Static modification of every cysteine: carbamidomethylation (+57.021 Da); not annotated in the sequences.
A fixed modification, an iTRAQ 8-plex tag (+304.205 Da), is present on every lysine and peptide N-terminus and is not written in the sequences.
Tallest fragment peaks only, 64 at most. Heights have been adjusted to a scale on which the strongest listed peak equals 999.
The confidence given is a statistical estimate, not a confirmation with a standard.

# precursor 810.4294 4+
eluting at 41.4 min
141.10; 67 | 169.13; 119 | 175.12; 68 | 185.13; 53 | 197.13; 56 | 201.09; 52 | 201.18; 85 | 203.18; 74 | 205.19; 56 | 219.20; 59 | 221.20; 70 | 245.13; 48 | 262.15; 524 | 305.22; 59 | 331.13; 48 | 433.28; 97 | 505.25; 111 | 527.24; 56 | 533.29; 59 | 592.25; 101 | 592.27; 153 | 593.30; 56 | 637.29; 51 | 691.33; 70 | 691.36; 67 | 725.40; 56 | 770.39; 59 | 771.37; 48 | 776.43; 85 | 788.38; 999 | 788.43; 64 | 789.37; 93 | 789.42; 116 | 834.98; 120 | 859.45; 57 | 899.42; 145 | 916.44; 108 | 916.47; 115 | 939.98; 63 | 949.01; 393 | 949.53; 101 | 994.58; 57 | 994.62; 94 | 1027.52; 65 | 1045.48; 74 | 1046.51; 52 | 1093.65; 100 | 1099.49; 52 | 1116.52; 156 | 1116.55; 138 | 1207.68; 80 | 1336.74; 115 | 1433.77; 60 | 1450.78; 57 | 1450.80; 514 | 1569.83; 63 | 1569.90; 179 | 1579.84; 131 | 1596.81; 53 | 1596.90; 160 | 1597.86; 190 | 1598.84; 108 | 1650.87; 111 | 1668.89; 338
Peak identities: 175.12 (y1 +R), 262.15 (y2 +S), 505.25 (y5 +GAD), 592.27 (y6 +S), 691.33 (y7 +V), 788.38 (y8 +P), 916.44 (y9 +Q), 1045.48 (y10 +E), 1116.52 (y11 +A), 433.28 (b1 +Q), 994.62 (b3 +KE), 1450.80 (b7), 1597.86 (b8 +F), 1668.89 (b9 +A), 834.98 (b9²⁺), 949.01 (b11²⁺ +ID), 245.13 (y2-NH3), 770.39 (y8-H2O), 771.37 (y8-NH3), 899.42 (y9-NH3), 1099.49 (y11-NH3), 1433.77 (b7-NH3), 1579.84 (b8-H2O), 1650.87 (b9-H2O), 185.13 (internal AI), 197.13 (internal PV), 201.09 (internal AE)
Hits: {"QKEVNENFAIDLIAEQPVSGADSR": "99%"}
PTMs: only the fixed ones | Calculated monoisotopic mass: 3237.7091 Da | Mass error: -6.4 ppm | Matched intensity: 62% | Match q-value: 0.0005 | Protein match: NADH dehydrogenase [ubiquinone] iron-sulfur protein 6, mitochondrial (NDUFS6, A0ABI7VNU6) | Protein positions: 60-83 | Organism: Felis catus

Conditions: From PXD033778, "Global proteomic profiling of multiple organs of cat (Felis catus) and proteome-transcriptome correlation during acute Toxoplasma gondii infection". Sample species: Felis catus. The sample: time: 7 days post-infection. The peptides result from digestion with trypsin. Analysis was carried out on TripleTOF 5600.